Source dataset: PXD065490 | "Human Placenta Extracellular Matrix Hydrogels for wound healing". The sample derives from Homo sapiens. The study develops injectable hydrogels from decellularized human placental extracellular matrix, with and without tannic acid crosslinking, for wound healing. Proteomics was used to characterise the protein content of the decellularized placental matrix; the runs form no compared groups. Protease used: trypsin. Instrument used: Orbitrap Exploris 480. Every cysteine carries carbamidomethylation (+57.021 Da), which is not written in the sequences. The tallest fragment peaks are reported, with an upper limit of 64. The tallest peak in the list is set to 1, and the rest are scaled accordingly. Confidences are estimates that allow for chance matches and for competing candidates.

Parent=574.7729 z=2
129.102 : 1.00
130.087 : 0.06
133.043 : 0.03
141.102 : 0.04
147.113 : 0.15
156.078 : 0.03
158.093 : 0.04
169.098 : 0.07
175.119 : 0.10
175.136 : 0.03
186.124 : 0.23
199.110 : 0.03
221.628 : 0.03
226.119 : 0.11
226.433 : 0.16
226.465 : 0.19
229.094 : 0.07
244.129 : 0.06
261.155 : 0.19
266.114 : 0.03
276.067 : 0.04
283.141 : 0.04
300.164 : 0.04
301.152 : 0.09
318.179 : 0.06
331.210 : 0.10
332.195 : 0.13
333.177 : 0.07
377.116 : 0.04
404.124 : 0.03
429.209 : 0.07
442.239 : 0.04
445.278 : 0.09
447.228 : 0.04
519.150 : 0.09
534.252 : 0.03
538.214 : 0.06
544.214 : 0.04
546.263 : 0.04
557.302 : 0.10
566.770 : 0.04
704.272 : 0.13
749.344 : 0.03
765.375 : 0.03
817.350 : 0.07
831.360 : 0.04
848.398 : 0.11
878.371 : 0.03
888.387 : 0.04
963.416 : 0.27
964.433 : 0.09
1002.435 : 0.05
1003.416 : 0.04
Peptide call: GKDCQDIANK (confidence 99%)
PTMs: only the fixed ones
Monoisotopic mass: 1147.5292 Da
Error: +1.8 ppm
Intensity explained: 62%
Bonds covered: 7 of 9
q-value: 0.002
Protein: Fibrinogen gamma chain (FGG, P02679)
Protein's organism: Homo sapiens
Neutral mass: 1147.531 Da
Order not shown by the fragments: C4-D6
Peaks accounted for:
ion	m/z
y1	147.113
y2	261.155
y3	332.195
y4	445.278
y7	848.398
y8	963.416
y9^2	546.263
b2	186.124
b3	301.152
b6	704.272
b7	817.350
b8	888.387
b9	1002.435
y1-18	129.102
y1-17	130.087
y2-17	244.129
y7-17	831.360
b2-17	169.098
b3-18	283.141
internal DCQ	404.124
internal DCQD	519.150
imm C(cam)	133.043